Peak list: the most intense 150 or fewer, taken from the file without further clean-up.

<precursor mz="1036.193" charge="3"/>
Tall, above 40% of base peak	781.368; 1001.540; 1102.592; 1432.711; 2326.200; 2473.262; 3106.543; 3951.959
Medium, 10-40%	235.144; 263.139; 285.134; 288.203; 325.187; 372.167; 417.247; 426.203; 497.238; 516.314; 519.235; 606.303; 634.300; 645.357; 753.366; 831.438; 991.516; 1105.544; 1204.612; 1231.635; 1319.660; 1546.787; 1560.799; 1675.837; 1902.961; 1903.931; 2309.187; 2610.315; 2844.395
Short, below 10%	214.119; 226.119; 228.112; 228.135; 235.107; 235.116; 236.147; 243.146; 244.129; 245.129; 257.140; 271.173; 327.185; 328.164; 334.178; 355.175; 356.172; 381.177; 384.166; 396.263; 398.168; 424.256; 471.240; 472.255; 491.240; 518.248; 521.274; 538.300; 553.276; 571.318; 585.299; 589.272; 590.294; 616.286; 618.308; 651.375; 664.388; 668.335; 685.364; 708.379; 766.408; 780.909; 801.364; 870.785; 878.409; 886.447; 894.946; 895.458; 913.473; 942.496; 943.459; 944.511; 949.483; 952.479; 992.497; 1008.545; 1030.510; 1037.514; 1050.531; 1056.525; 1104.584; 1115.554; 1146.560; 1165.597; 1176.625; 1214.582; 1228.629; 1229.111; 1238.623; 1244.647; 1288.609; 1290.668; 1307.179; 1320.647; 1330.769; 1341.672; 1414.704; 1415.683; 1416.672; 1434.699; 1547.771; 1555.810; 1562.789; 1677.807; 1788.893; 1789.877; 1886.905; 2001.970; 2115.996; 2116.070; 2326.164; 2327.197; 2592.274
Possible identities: {"YVYAHFPINVNLDKNSETGLWEVEIR": "99%"}
Molecular formula: C143H212N36O42
Theoretical neutral mass: 3105.5560 Da
Explained intensity: 77%
Bond coverage: 22 of 25
Source protein: Large ribosomal subunit protein uL6 alpha-beta domain-containing protein (BJF96_g2285, A0A2J8ETP8)
Protein's organism: Verticillium dahliae
Observed mass: 3105.557 Da
Order not fixed by the main ion series: Y1-V2, N11-L12, I25-R26
Marked peaks:
  2326.200 y20
  1432.711 y12
  781.368 b6
  1102.592 y9
  1001.540 y8
  2473.262 y21
  634.300 b5
  263.139 b2
  235.144 a2
  831.438 y6
  1675.837 y14
  288.203 y2
  1231.635 y10
  606.303 a5
  1560.799 y13
  2309.187 y20-NH3
  426.203 b3
  372.167 internal-YAH
  1105.544 b9
  516.314 y4
  2610.315 y22
  645.357 y5
  1204.612 b10
  285.134 internal-HF
  1902.961 y16
  519.235 internal-YAHF
  991.516 b8
  2844.395 y24
  417.247 y3
  497.238 b4
  1546.787 b13
  325.187 internal-PIN
  2116.070 y18
  356.172 internal-AHF
  257.140 internal-HF-CO
  944.511 y7
  992.497 y17-H2O++
  214.119 internal-NV
  1788.893 b15
  244.129 internal-DK
  1415.683 y12-NH3
  1414.704 b12-NH3
  424.256 internal-PINV
  2327.197 y20 iso1
  228.135 internal-IN
  271.173 y2-NH3
  878.409 b7
  236.147 a2 iso1
  1228.629 y21-NH3++
  1030.510 precursor-NH3+++
  328.164 internal-NVN
  894.946 b15++
  538.300 internal-PINVN
  472.255 internal-FPIN
  616.286 b5-H2O
  1176.625 a10
  886.447 b15-NH3++
  780.909 y13++
  553.276 b9++
  334.178 internal-VYA
  243.146 internal-KN
  943.459 y16-NH3++
  245.129 b2-H2O
  235.107 internal-YA

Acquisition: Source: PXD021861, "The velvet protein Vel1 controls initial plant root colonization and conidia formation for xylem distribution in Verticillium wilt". This one is from Verticillium dahliae JR2. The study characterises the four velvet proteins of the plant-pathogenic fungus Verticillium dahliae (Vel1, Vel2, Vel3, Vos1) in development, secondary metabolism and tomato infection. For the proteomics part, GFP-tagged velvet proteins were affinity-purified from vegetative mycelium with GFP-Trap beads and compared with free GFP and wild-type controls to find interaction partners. Sample details: strain: JR2; material: mycelium; medium: potato dextrose medium; time: 72 h growth; extract: GFP-Trap affinity pull-down. Cleavage enzyme: trypsin. Tandem mass spectra were obtained on Q Exactive HF. Multiply charged fragments may be listed at their singly charged m/z, since the data were charge-deconvoluted.